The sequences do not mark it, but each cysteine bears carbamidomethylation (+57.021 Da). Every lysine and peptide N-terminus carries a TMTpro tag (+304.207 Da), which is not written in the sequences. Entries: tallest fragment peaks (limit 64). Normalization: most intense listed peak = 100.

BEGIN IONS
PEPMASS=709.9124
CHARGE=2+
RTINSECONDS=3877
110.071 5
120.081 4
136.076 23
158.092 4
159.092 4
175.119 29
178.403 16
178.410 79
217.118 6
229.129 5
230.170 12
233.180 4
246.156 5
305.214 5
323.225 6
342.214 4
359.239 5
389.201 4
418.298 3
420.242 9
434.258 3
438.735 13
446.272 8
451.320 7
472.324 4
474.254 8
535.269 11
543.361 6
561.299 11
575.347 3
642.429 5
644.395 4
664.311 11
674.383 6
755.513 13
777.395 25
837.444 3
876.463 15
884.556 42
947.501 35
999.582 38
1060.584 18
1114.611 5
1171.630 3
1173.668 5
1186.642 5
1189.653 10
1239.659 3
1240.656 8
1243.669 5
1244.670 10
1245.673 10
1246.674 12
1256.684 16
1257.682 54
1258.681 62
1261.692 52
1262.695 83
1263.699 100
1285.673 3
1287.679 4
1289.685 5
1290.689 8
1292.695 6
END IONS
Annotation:
884.556,y8
999.582,y9
947.501,b6
175.119,y1
777.395,b4
1060.584,b7
876.463,b5
755.513,y7
664.311,b3
535.269,b2
420.242,b1
543.361,y5
642.429,y6
246.156,y2
305.214,whole tag
229.129,y2-NH3
359.239,y3
1173.668,b8
158.092,y1-NH3
342.214,y3-NH3
472.324,y4
Best hit: DDELVAIIAR
How sure: 0.99
PTMs: only the fixed ones | Error: +0.1 ppm | Intensity explained: 30% | Bonds covered: 9 of 9 | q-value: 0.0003 | Protein match: Inosine-5'-monophosphate dehydrogenase 2 (IMPDH2, P12268)

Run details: Organism: Homo sapiens. Experimental condition: strain: HCT116; material: cell lysate; extract: soluble fraction after 48-58 °C heat gradient; multiplexed treatments: water control, O-acetyl-ADP-ribose, ADP-ribose, nicotinamide, NAD, AMP (1 mM each). Digestion enzyme: trypsin. Measured on Orbitrap Fusion Lumos (HCD).